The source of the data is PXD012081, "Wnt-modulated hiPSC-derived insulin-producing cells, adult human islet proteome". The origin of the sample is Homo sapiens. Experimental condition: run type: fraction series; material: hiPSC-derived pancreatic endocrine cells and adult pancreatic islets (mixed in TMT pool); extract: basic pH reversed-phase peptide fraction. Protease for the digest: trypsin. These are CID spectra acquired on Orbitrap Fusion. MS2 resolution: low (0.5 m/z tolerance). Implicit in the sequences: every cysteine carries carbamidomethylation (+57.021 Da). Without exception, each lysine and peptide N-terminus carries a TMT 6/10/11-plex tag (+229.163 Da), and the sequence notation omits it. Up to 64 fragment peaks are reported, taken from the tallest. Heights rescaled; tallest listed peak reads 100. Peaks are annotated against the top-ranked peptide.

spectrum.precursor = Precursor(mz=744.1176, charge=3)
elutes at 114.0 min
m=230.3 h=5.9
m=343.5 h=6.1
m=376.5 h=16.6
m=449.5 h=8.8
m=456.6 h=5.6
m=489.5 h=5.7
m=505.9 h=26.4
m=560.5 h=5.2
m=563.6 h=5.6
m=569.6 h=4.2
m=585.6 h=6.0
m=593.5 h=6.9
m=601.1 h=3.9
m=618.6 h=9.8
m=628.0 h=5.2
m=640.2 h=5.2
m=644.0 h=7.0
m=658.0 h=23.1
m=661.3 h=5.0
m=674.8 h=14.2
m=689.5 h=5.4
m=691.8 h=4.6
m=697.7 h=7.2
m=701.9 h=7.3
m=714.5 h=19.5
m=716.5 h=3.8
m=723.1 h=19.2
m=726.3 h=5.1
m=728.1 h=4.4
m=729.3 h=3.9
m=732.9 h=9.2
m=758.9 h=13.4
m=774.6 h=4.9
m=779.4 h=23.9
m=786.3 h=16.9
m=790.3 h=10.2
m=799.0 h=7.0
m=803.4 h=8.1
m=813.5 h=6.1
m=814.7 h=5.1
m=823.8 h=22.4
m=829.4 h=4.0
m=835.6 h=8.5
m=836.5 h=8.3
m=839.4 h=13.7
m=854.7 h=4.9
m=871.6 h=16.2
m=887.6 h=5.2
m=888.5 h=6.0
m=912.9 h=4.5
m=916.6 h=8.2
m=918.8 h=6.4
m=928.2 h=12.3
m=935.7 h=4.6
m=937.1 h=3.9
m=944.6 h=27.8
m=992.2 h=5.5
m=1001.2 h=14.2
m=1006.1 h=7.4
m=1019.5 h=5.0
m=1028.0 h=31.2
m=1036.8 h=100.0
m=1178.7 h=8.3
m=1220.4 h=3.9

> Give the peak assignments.
y1 (376.5) | y2 (489.5) | y3 (560.5) | y5 (803.4) | y6 (916.6) | y9(2+) (758.9) | y10(2+) (823.8) | y12(2+) (944.6) | b1 (343.5) | b2 (456.6) | b3 (585.6) | b6(2+) (593.5) | b7(2+) (658.0) | b9(2+) (779.4) | b11(2+) (871.6) | b12(2+) (928.2) | b4 or b8(2+) (714.5)

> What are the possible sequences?
- ILEENKELENALK | very strong

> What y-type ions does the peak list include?
y1, y2, y3, y5, y6, y9, y10 and y12.

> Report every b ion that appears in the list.
b1, b2, b3, b6, b7, b9, b11 and b12.

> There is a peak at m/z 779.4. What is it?
What appears at m/z 779.4 is b9(2+), namely the first 9 residues (ILEENKELE), charge 2+.

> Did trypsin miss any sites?
1, namely after K6.